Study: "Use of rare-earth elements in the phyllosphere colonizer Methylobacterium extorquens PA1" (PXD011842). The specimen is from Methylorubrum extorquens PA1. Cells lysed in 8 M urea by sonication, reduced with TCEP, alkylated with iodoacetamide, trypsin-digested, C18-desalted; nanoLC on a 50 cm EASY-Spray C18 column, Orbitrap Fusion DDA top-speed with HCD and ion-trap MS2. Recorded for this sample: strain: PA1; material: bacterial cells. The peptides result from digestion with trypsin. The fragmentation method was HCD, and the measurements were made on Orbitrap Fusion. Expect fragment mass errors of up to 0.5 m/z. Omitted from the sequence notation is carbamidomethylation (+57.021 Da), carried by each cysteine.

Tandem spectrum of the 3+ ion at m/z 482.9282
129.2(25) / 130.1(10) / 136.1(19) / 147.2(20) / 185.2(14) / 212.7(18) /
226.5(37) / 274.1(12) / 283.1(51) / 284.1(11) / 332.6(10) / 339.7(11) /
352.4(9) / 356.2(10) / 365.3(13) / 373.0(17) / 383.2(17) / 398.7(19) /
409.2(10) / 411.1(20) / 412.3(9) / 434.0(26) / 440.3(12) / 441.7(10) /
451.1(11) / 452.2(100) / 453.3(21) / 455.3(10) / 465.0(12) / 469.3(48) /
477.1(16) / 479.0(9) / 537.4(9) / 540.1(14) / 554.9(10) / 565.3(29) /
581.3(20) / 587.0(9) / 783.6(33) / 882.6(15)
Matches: {"RTGHLVSDAVYTK": 0.99}
Modifications: none
Chemical formula: C63H103N19O20
Mass error: +0.1 ppm
Bonds covered: 7 of 12
Source protein: Tol-Pal system protein TolB (tolB, A0AAX3WHL1)
Ions assigned: {"136.1": "Y immonium", "147.2": "y1", "226.5": "b4²⁺", "283.1": "b5²⁺", "332.6": "b6²⁺", "411.1": "y3", "434.0": "b8²⁺", "441.7": "y8²⁺", "452.2": "b4", "453.3": "b4 iso1", "469.3": "b9²⁺", "477.1": "precursor-H2O³⁺", "565.3": "b5", "581.3": "y5", "783.6": "y7", "882.6": "y8"}